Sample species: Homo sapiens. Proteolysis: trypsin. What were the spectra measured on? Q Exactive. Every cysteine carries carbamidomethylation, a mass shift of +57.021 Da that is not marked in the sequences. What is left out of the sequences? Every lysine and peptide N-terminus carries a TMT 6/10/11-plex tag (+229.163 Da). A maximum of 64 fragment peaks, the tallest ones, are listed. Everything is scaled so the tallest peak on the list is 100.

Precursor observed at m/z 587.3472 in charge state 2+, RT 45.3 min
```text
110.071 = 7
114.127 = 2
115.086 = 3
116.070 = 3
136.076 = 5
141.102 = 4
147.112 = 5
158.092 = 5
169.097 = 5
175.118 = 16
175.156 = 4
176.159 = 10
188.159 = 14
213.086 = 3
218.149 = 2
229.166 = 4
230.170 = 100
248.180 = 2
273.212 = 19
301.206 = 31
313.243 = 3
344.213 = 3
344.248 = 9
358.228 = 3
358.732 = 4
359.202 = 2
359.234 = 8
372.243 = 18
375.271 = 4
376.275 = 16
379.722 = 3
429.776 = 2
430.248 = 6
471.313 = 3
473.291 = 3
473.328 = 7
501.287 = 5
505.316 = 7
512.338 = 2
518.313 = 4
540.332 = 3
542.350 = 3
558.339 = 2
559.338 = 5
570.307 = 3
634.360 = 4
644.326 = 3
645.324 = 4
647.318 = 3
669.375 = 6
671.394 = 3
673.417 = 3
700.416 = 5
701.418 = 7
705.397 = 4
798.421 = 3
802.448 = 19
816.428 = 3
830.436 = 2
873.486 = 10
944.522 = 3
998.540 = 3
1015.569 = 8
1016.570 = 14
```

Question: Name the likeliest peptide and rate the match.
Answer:
1. AQ[+0.9840]AAPEK: strong

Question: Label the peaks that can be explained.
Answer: cleaved tag 230.17 | a1 273.21 | b1 301.21 | y1 376.28 | b2 430.25 | a3 473.29 | b3 501.29 | y2 505.32 | b5 669.38 | b6 798.42 | y6 873.49

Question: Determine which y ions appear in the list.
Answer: y1, y2 and y6.

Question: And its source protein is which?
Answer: Neurabin-2 (PPP1R9B, Q96SB3), residues 348 to 354.